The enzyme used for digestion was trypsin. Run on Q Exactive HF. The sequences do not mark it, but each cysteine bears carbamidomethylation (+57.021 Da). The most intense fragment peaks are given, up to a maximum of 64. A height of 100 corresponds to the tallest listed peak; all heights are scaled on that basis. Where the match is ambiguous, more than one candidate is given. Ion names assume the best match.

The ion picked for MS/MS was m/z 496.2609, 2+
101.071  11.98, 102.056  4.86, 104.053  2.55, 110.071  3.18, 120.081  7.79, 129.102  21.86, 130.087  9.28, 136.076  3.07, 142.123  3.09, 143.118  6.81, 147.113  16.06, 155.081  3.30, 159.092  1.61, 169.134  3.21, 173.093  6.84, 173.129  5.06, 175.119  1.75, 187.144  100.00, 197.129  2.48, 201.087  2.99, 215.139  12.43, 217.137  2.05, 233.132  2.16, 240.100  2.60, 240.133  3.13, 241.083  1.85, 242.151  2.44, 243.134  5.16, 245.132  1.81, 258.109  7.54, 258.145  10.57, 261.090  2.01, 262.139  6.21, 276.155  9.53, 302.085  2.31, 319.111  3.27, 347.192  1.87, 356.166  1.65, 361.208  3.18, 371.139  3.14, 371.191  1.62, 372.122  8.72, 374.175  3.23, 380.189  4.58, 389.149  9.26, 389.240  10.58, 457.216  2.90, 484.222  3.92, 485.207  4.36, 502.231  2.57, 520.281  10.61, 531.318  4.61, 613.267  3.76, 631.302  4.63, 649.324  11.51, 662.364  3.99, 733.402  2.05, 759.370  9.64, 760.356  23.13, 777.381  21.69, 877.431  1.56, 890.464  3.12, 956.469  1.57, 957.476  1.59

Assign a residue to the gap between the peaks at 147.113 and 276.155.
That is a gap of 129.042, so it matches glutamate (E) (residue mass 129.043).

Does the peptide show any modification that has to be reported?
None to report.

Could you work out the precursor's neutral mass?
Evaluating 2 × (m/z − 1.00728) gives 990.507 Da.

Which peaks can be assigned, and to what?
{"147.113": "y1 +K", "276.155": "y2 +E", "389.240": "y3 +L", "520.281": "y4 +M", "649.324": "y5 +E", "777.381": "y6 +Q", "890.464": "y7 +L", "215.139": "b2 +TL", "129.102": "y1-18", "130.087": "y1-17", "258.145": "y2-18", "759.370": "y6-18", "760.356": "y6-17", "380.189": "y6-18^2", "197.129": "b2-18", "187.144": "a2", "217.137": "int(ML-28)", "240.100": "int(QE-18)", "242.151": "int(LQ)", "243.134": "int(LE)", "245.132": "int(ML)", "258.109": "int(QE)", "261.090": "int(EM)", "356.166": "int(EML-18)", "371.139": "int(QEM-18)", "371.191": "int(LQE)", "374.175": "int(EML)", "389.149": "int(QEM)", "502.231": "int(LQEM)", "101.071": "immonium Q", "102.056": "immonium E", "104.053": "immonium M"}

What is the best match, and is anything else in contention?
TLQEMLEK (very strong, 99%)

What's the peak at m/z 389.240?
At m/z 389.240 the ion is y3, which denotes the last 3 residues (LEK), charge 1+.

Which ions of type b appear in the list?
b2.